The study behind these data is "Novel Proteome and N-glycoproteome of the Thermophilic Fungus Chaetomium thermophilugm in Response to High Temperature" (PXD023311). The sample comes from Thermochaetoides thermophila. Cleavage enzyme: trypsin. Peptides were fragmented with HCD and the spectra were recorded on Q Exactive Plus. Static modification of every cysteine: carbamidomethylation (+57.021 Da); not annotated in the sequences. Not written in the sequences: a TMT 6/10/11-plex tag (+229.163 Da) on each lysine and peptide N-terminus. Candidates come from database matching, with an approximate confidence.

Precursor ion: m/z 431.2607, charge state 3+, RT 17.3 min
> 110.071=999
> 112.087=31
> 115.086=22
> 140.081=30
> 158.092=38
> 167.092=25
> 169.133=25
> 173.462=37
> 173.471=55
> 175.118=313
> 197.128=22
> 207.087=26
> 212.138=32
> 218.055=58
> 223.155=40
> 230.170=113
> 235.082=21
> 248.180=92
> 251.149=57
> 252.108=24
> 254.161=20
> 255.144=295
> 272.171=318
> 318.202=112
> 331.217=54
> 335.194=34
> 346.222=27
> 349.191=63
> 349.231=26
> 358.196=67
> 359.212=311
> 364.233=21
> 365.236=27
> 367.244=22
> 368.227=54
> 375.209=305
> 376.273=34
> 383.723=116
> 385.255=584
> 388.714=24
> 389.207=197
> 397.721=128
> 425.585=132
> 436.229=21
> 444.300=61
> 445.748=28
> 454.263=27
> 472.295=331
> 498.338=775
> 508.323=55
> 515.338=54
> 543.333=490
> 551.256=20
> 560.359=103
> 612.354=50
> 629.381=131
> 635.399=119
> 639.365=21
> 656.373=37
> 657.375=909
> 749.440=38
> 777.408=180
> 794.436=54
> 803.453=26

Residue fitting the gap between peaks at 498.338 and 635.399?
Peak-to-peak difference 137.061; matches histidine (H), residue mass 137.059.

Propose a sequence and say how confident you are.
ELANHLLPR [0.99]

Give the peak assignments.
{"imm(H)": 110.071, "imm(R-NH3)": 112.087, "y1-NH3": 158.092, "y1": 175.118, "internal HL-CO": 223.155, "tag ion": 230.170, "internal HL": 251.149, "internal NH": 252.108, "y2-H2O": 254.161, "y2-NH3": 255.144, "y2": 272.171, "y5(2+)": 318.202, "a1": 331.217, "b1": 359.212, "internal HLL": 364.233, "y3-H2O": 367.244, "y3-NH3": 368.227, "y3": 385.255, "b5-H2O(2+)": 388.714, "b5-NH3(2+)": 389.207, "b5(2+)": 397.721, "prec-NH3(3+)": 425.585, "internal LANH": 436.229, "a2": 444.300, "b6-NH3(2+)": 445.748, "b6(2+)": 454.263, "b2": 472.295, "y4": 498.338, "a3": 515.338, "b3": 543.333, "a4": 629.381, "y5": 635.399, "b4-H2O": 639.365, "b4": 657.375, "y6": 749.440, "b5-NH3": 777.408, "b5": 794.436, "y7-NH3": 803.453}

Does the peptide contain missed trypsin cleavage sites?
No, none.

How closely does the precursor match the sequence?
The calculated value is m/z 431.2610, and the resulting error is -0.6 ppm.

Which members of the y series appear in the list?
y1, y2, y3, y4, y5 and y6.